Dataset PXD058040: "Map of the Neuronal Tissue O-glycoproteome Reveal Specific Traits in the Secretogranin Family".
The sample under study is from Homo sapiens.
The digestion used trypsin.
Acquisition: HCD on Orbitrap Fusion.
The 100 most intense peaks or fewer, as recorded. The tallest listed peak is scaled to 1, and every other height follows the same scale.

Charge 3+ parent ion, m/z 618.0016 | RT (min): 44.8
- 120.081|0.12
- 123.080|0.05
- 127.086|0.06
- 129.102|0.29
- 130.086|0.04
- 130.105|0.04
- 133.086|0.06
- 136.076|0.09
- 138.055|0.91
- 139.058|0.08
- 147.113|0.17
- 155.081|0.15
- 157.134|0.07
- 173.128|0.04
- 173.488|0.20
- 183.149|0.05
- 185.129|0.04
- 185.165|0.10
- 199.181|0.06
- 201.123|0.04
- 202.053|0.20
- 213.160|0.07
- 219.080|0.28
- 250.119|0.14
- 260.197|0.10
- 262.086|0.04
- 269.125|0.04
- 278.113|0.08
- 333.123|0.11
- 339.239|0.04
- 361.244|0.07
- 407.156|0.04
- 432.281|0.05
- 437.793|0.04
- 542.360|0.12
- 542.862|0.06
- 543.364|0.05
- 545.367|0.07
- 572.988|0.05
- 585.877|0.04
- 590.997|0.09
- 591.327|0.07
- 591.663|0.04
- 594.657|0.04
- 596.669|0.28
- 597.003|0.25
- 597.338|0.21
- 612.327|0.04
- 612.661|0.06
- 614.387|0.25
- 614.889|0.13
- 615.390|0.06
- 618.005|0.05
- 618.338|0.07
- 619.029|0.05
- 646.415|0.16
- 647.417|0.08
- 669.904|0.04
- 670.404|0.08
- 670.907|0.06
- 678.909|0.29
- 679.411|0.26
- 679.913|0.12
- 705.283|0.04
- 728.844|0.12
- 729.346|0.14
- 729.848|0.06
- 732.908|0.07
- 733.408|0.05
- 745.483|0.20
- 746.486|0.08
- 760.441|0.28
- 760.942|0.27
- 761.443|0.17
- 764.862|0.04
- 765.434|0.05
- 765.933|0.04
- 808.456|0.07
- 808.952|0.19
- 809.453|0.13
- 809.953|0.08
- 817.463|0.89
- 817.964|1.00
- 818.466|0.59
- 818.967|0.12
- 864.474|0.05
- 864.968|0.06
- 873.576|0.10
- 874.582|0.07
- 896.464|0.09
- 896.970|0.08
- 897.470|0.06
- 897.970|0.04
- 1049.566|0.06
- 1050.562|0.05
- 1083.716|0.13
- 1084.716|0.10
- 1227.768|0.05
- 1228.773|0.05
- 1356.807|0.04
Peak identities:
129.102,y1-18
130.086,y1-17
130.105,y1-18+i
136.076,Imm-Y
147.113,y1
155.081,b2-64
219.080,b2
260.197,y2
269.125,b3-64
333.123,b3
339.239,int(PIK)
361.244,y3
407.156,int(NYE)
432.281,y4
542.360,y10^2
542.862,y10^2+i
543.364,y10^2+2i
545.367,y5
585.877,y11^2
596.669,p-64^3
597.003,p-64^3+i
597.338,p-64^3+2i
612.327,p-17^3
612.661,p-17^3+i
614.387,y12^2
614.889,y12^2+i
615.390,y12^2+2i
618.005,p^3
618.338,p^3+i
646.415,y6
647.417,y6+i
669.904,y13-18^2
678.909,y13^2
679.411,y13^2+i
679.913,y13^2+2i
705.283,b7-64
745.483,y7
746.486,y7+i
760.441,y14^2
760.942,y14^2+i
761.443,y14^2+2i
808.456,y15-18^2
808.952,y15-17^2
809.453,y15-17^2+i
809.953,y15-17^2+2i
817.463,y15^2
817.964,y15^2+i
818.466,y15^2+2i
818.967,y15^2+3i
873.576,y8
874.582,y8+i
1083.716,y10
1084.716,y10+i
1227.768,y12
1228.773,y12+i
1356.807,y13
Sequences that fit:
#1 AM(ox)NYEGSPIKVTLATLK	99%
Elemental formula: C82H138N20O26S
Error: +1.0 ppm
Backbone bonds with an ion: 14 of 16
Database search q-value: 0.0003
Organism: Homo sapiens
Neutral mass: 1850.983 Da
Order taken from the database: A1-M2, P8-I9